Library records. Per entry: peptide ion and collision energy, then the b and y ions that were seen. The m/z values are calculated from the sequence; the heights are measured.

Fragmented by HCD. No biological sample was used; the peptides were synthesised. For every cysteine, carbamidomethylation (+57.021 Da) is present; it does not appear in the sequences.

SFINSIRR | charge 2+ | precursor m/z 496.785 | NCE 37
175.119	999	y1
235.108	754	b2
266.172	41	y4++
323.193	95	y5++
331.220	42	y2
348.192	93	b3
379.735	316	y6++
444.304	17	y3
453.269	170	y7++
462.235	16	b4
531.336	119	y4
549.267	18	b5
645.379	374	y5
758.463	211	y6
818.452	177	b7

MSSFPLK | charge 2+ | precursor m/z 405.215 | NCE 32
147.113	230	y1
219.080	62	b2
252.663	3	y4++
260.197	120	y2
306.112	6	b3
357.250	999	y3
453.180	5	b4
504.318	119	y4
591.350	116	y5
678.382	458	y6

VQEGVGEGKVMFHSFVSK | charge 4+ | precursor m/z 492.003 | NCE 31
147.113	181	y1
228.134	367	b2
234.145	236	y2
333.213	87	y3
352.690	149	y6++
357.177	26	b3
414.198	15	b4
422.894	74	y11+++
426.224	92	y7++
480.282	90	y4
484.915	325	y13+++
491.744	102	y8++
513.267	52	b5
517.938	126	y14+++
536.945	246	y15+++
541.279	112	y9++
567.314	328	y5
579.959	131	y16+++
605.326	53	y10++
622.645	24	y17+++
633.837	378	y11++
698.358	120	y12++
704.373	214	y6
726.869	999	y13++
776.403	64	y14++
804.914	212	y15++
851.441	212	y7
869.435	112	y16++
982.482	194	y8
1081.550	118	y9

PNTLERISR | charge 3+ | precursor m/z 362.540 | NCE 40
175.119	999	y1
212.103	194	b2
262.151	343	y2
266.172	348	y4++
330.693	273	y5++
375.235	447	y3
387.235	224	y6++
437.759	394	y7++
456.251	68	b8++
494.780	728	y8++

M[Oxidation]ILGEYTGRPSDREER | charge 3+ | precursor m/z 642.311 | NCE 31
175.119	373	y1
261.127	404	b2
295.156	184	y4++
304.162	238	y2
352.670	8	y5++
374.211	225	b3
433.204	58	y3
444.712	85	y7++
522.763	10	y8++
551.273	35	y9++
560.275	15	b5
589.305	130	y4
601.797	62	y10++
611.300	18	b11++
683.329	177	y11++
747.850	87	y12++
776.361	839	y13++
811.386	79	b14++
824.386	758	b7
832.903	999	y14++
875.907	38	b15++
888.417	31	y7
889.445	92	y15++
1336.620	13	b12